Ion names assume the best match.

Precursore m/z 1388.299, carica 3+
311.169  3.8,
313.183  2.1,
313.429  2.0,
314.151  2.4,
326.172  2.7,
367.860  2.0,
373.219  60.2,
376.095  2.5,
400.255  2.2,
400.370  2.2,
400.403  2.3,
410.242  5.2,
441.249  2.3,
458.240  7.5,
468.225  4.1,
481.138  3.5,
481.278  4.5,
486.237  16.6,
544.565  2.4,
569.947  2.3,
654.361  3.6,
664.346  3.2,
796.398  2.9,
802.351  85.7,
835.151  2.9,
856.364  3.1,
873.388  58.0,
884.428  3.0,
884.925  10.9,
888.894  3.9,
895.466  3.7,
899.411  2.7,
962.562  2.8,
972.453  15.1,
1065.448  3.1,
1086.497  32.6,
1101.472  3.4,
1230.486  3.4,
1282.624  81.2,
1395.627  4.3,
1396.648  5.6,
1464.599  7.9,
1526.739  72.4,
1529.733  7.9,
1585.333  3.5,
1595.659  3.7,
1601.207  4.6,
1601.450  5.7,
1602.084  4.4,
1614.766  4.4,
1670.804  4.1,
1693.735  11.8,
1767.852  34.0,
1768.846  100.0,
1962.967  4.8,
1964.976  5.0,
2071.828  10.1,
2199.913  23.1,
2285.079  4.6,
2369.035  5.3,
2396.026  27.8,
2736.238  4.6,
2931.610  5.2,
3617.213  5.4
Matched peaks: y3 = 373.219, y7 = 802.351, y8 = 873.388, y9 = 972.453, y10 = 1086.497, y12 = 1282.624, y14 = 1526.739, y16 = 1670.804, y17 = 1767.852, y17²⁺ = 884.428, b4 = 481.138, b13 = 1464.599, b20 = 2199.913, b22 = 2396.026, y8-NH3 = 856.364, b3-H2O = 376.095, internal PVN = 311.169, internal PID = 326.172, internal PVNV = 410.242, internal PFPV = 441.249, internal FPVN = 458.240, internal PVNVA = 481.278, internal PGSPF = 486.237, internal PFPVNV = 654.361
Shortlist:
1. C(pyrocam)SYSPIDDGLHHVEVTYDGAPVPGSPFPVNVAPGC(cam)DPTR	40%
Measured neutral mass: 4161.875 Da

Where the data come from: The analysed material came from Schistosoma mansoni. Sample details: material: esophageal fragment; time: adult, 45 days after mouse infection. The sample was digested using trypsin.